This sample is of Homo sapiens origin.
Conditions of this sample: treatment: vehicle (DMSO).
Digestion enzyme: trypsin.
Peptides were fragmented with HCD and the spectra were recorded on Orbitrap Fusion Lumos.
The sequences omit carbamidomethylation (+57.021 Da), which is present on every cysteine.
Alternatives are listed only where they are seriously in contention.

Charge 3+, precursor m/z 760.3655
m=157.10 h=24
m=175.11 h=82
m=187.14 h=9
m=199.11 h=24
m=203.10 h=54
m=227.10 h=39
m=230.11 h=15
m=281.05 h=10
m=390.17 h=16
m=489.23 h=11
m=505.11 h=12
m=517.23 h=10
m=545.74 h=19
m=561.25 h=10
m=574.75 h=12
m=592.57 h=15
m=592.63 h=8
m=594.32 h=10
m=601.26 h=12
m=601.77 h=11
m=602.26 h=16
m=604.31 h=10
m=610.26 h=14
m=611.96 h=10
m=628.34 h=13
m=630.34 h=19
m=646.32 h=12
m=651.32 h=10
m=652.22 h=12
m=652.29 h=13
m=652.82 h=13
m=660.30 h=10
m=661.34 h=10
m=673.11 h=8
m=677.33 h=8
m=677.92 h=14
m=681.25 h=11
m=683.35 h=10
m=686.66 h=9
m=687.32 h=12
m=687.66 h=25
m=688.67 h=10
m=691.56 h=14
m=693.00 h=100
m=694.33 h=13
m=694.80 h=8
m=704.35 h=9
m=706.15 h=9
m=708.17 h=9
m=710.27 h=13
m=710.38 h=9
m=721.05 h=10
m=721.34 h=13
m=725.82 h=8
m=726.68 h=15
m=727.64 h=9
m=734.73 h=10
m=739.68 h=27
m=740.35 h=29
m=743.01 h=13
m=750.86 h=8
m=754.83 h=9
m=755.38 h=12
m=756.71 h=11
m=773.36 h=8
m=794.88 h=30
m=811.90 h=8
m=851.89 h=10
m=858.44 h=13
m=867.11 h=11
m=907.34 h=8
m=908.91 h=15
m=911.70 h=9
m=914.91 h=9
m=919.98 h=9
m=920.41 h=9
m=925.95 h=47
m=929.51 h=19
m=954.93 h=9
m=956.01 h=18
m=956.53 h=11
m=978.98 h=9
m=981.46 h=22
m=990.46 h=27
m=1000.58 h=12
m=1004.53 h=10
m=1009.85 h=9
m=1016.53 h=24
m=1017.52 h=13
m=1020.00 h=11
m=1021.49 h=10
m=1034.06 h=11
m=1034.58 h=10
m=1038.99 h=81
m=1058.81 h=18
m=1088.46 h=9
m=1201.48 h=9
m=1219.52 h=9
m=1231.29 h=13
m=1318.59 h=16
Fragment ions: 175.11 = a_2+; 203.10 = b_2+; 390.17 = int PEY; 489.23 = int PEYV; 652.82 = y_12++; 693.00 = y_18+++; 726.68 = y_19+++; 773.36 = int PEYVFH; 794.88 = y_14++; 925.95 = y_16++; 929.51 = y_9+; 981.46 = y_17-H2O++; 990.46 = y_17++; 1016.53 = y_10+; 1038.99 = y_18++
Peptide: TTPEYVFHCQSAVMSATFAK[Label:2H(4)] - 0.80